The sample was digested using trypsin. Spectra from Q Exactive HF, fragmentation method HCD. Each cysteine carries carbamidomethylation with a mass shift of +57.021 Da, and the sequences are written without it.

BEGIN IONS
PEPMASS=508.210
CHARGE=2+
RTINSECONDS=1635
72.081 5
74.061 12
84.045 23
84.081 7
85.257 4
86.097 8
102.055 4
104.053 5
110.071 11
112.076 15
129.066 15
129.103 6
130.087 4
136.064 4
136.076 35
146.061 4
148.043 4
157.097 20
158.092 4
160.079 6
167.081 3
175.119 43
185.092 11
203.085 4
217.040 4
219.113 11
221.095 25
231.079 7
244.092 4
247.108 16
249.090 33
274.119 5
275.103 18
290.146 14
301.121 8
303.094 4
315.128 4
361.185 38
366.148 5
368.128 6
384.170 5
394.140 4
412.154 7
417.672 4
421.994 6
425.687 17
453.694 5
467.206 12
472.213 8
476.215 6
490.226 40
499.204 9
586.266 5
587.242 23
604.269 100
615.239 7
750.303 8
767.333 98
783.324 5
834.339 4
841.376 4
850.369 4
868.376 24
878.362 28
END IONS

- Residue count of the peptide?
  Number of residues: 8.

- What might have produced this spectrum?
    M(+15.99)TYNEADR, probability 0.99

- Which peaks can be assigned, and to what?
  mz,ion
175.119,y1
290.146,y2
361.185,y3
490.226,y4
604.269,y5
767.333,y6
384.170,y6^2+
868.376,y7
249.090,b2
412.154,b3
158.092,y1-NH3
472.213,y4-H2O
587.242,y5-NH3
750.303,y6-NH3
850.369,y7-H2O
425.687,y7-H2O^2+
185.092,b2-CH4SO
231.079,b2-H2O
394.140,b3-H2O
221.095,a2
476.215,p-CH4SO^2+
499.204,p-H2O^2+
244.092,internal NE
315.128,internal NEA
74.061,immonium T
84.045,immonium E-H2O
102.055,immonium E
104.053,immonium M
136.076,immonium Y

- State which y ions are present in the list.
  y1, y2, y3, y4, y5, y6 and y7.

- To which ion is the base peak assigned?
  m/z: 604.269 | Ion: y5 | Description: the last 5 residues (NEADR), charge 1+

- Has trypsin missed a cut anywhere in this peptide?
  No missed sites.